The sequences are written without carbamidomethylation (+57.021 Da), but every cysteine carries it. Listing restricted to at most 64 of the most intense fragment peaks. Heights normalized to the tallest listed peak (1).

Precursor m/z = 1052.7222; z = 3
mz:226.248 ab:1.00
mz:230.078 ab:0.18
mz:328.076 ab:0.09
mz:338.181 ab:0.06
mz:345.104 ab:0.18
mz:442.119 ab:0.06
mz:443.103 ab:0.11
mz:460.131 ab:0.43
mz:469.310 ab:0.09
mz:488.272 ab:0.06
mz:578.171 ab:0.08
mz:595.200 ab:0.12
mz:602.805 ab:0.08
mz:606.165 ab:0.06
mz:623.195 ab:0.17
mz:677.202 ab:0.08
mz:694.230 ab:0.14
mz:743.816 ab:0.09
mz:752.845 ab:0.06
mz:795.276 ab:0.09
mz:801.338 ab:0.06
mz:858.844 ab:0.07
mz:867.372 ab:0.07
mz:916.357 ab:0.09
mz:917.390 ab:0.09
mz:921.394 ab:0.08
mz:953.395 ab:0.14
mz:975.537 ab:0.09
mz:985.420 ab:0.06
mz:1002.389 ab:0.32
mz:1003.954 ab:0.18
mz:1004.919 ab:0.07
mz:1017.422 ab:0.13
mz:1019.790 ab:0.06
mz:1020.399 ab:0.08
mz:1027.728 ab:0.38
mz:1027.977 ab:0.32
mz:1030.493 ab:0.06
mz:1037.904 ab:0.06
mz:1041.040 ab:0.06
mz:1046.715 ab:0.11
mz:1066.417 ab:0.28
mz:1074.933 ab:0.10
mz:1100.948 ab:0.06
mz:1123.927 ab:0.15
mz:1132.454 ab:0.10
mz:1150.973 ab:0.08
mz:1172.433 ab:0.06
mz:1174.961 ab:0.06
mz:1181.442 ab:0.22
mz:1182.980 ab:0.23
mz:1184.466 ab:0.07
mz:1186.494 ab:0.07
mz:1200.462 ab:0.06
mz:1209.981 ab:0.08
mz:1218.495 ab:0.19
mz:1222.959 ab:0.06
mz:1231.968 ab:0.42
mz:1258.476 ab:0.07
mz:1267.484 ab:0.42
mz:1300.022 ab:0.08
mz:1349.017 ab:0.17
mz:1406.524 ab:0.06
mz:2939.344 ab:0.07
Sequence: DNDDYATDDGAGDDDDS[Phospho]DNDLRSPLM[Oxidation]SR
Posterior probability: 0.98
PTMs: phosphorylation on S17 and oxidation on M26 | Formula: C118H179N36O62PS | Explained intensity: 64% | Bonds covered: 16 of 27 | Source protein: Monosaccharide-sensing protein 1 (MSSP1, Q96290) | Position in protein: 354-381 | Taxon: Arabidopsis thaliana | Residues the ladder does not order: D1-N2, G12-D13, S17-D18, N19-D20, L21-R28
Matched peaks: 975.54: y_8, 488.27: y_8++, 602.81: y_10++, 743.82: y_12++, 801.34: y_13++, 858.84: y_14++, 916.36: y_15++, 1002.39: y_17++, 1037.90: y_18++, 1066.42: y_19++, 1123.93: y_20++, 1181.44: y_21++, 1231.97: y_22++, 1267.48: y_23++, 1349.02: y_24++, 1406.52: y_25++, 230.08: b_2, 345.10: b_3, 460.13: b_4, 623.20: b_5, 694.23: b_6, 795.28: b_7, 867.37: y_15-H3PO4++, 953.40: y_17-H3PO4++, 1017.42: y_19-H3PO4++, 1074.93: y_20-H3PO4++, 1132.45: y_21-H3PO4++, 1172.43: y_21-H2O++, 1182.98: y_22-H3PO4++, 1222.96: y_22-H2O++, 1218.50: y_23-H3PO4++, 1258.48: y_23-H2O++, 1300.02: y_24-H3PO4++, 328.08: b_3-NH3, 442.12: b_4-H2O, 443.10: b_4-NH3, 606.17: b_5-NH3, 677.20: b_6-NH3, 595.20: a_5, 1046.72: parent-H2O+++

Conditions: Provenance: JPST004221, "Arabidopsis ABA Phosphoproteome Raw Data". The sample under study is from Arabidopsis thaliana. The sample: strain: Col-0; genotype: wild type; material: root; treatment: abscisic acid (ABA); dose: 50 µM; time: 0 min; extract: phosphopeptide enrichment (HAMMOC). Digestion was done with trypsin. Precursors were fragmented using HCD; instrument: Q Exactive.